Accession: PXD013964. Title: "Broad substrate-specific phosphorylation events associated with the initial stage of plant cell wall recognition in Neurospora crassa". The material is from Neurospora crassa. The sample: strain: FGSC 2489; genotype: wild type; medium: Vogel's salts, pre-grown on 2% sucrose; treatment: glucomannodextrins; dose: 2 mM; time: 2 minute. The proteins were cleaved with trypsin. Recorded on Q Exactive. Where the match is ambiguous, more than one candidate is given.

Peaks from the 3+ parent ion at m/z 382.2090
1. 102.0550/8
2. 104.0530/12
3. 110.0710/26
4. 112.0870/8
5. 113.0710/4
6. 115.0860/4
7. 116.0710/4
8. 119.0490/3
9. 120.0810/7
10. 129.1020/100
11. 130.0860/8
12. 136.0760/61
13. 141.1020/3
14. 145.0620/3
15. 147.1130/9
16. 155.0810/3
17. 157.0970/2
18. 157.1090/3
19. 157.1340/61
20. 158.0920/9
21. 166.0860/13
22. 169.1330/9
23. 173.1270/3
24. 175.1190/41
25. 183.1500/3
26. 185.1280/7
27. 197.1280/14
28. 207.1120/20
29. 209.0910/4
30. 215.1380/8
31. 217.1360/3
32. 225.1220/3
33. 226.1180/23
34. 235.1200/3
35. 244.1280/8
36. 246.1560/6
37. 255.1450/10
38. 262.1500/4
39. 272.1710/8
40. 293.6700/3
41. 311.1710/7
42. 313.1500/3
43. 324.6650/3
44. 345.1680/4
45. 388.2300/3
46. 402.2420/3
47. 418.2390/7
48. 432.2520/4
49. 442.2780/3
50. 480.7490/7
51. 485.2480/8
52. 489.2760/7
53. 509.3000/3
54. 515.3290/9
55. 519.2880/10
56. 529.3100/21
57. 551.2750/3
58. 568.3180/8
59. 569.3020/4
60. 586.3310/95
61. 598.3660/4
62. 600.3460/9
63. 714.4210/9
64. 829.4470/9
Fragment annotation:
| m/z | ion |
|---|---|
| 175.1190 | y1 +R |
| 388.2300 | y3 +NV |
| 489.2760 | y4 +T |
| 586.3310 | y5 +P |
| 293.6700 | y5 2+ |
| 714.4210 | y6 +K |
| 829.4470 | y7 +D |
| 480.7490 | y8 2+ +M |
| 185.1280 | b2 +AL |
| 157.1090 | y1-H2O |
| 158.0920 | y1-NH3 |
| 568.3180 | y5-H2O |
| 569.3020 | y5-NH3 |
| 157.1340 | a2 |
| 313.1500 | int(PTN) |
| 104.0530 | immonium M |
| 112.0870 | immonium R-NH3 |
What it could be:
1. ALMDKPTNVR [99%]
Mods: none; Precursor mass error: -1.6 ppm; Share of listed intensity explained: 37%; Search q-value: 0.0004; Protein: Elongation factor 2 (cot-3, Q96X45); Protein positions: 11-20; Protein's organism: Neurospora crassa; Measured neutral mass: 1143.605 Da